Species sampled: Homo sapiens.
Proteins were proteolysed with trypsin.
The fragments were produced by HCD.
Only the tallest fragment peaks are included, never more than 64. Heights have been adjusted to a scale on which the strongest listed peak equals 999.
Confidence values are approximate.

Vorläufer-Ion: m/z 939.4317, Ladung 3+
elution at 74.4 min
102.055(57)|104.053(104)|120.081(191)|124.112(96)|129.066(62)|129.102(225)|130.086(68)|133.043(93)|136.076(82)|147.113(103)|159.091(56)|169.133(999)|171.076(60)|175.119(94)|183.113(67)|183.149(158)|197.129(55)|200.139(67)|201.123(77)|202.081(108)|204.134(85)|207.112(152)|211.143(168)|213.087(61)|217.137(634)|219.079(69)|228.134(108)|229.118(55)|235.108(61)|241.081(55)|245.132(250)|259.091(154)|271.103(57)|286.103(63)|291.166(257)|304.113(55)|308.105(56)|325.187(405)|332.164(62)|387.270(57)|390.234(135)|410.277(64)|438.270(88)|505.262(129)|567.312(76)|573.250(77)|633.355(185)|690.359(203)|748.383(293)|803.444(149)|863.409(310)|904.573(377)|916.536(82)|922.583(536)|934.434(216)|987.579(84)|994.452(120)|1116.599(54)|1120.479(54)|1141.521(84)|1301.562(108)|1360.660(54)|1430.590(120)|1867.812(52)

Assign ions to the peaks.
147.113: y1, 204.134: y2, 291.166: y3, 390.234: y4, 505.262: y5, 633.355: y6, 748.383: y7, 863.409: y8, 994.452: y9, 1141.521: y10, 1430.590: y12, 934.434: y16^2, 245.132: b2, 332.164: b3, 129.102: y1-H2O, 130.086: y1-NH3, 217.137: a2, 286.103: internal STD-H2O, 304.113: internal STD, 325.187: internal PLN, 438.270: internal LPLN, 567.312: internal PLNIE, 102.055: imm. E, 104.053: imm. M, 120.081: imm. F, 133.043: imm. C(cam)

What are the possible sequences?
LMSSNSTDLPLNIEC(cam)FMN(deam)DKDVSGK (99%)

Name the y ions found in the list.
y1, y2, y3, y4, y5, y6, y7, y8, y9, y10, y12 and y16.

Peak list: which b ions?
b2 and b3.

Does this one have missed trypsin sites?
1: after K20.

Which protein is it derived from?
Heat shock protein 105 kDa (HSPH1, Q92598), residues 276 to 300.